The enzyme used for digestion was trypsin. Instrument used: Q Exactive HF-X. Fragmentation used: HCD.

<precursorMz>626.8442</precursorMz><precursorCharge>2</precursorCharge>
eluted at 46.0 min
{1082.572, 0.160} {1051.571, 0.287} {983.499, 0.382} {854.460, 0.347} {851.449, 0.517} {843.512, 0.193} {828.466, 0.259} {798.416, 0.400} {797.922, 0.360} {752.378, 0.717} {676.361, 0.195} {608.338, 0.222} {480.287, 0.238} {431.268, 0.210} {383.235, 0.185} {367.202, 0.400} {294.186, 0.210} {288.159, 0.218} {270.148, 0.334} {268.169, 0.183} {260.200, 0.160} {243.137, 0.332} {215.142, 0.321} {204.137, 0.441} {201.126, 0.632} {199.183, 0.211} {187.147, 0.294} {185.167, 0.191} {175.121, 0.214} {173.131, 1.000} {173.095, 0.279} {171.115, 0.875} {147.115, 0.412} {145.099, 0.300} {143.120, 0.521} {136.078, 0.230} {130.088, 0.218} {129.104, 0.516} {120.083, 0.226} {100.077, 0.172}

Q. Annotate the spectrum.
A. y1 +K 147.115, y2 +F 294.186, y4 +SV 480.287, y7 +M(ox)VQ 854.460, y8 +E 983.499, y9 +V 1082.572, b2 +VA 171.115, y1-H2O 129.104, y1-NH3 130.088, a2 143.120, immonium F 120.083

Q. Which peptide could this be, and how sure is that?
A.
1) VAVEM(ox)VQSVFK (99%)

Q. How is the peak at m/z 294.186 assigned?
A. The ion observed at m/z 294.186 is y2. It represents the last 2 residues (FK), charge 1+.